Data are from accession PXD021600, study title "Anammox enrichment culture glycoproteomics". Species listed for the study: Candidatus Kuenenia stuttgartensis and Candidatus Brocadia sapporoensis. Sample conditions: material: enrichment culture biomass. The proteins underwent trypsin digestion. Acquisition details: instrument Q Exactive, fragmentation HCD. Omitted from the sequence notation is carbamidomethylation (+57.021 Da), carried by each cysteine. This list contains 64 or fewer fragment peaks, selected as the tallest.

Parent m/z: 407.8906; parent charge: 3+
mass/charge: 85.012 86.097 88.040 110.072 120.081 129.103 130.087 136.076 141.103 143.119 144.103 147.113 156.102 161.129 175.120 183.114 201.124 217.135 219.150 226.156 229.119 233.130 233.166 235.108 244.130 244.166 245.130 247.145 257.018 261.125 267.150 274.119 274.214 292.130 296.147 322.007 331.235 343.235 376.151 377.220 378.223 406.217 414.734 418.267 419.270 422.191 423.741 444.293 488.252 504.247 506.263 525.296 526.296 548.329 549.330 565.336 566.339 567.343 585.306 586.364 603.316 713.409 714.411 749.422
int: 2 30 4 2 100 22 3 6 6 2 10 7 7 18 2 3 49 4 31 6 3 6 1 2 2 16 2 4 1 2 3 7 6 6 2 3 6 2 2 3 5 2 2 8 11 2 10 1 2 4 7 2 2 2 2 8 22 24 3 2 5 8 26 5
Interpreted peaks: {"147.113": "y1", "244.166": "y2", "343.235": "y3", "586.364": "y5", "749.422": "y6", "423.741": "y7(2+)", "229.119": "b2", "129.103": "y1-H2O", "130.087": "y1-NH3", "226.156": "y2-H2O", "414.734": "y7-H2O(2+)", "88.040": "a1", "201.124": "a2", "217.135": "FP-CO internal", "233.130": "PY-CO internal", "244.130": "DK internal", "245.130": "FP internal", "261.125": "PY internal", "376.151": "PYD internal", "504.247": "PYDK internal", "506.263": "YDKV internal", "603.316": "PYDKV internal", "86.097": "Imm-L/I", "120.081": "Imm-F", "136.076": "Imm-Y"}
Assignment: DIFPYDKVPK
Confidence in the match: 0.99
Calculated monoisotopic mass: 1220.6441 Da
Share of listed intensity explained: 54%
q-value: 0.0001
Taxon: Kuenenia stuttgartiensis
Observed mass: 1220.650 Da
Order not shown by the fragments: D1-I2, D6-K7